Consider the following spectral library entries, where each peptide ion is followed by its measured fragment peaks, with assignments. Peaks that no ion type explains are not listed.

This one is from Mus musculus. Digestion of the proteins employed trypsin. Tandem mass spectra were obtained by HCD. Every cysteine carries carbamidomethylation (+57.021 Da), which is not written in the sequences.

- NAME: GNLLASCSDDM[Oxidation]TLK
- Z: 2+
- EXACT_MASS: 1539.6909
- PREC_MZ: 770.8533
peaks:
129.102 3325 = y1-H2O+
130.087 2131 = y1-NH3+
147.113 1998 = y1+
172.072 10000 = b2+
257.161 1854 = a3+
260.199 1653 = y2+
285.157 7705 = b3+
985.396 1801 = y8+
1072.418 7666 = y9+
1079.470 4641 = y10-CH4SO+
1143.473 4631 = y10+
1256.527 2827 = y11+
How sure: very high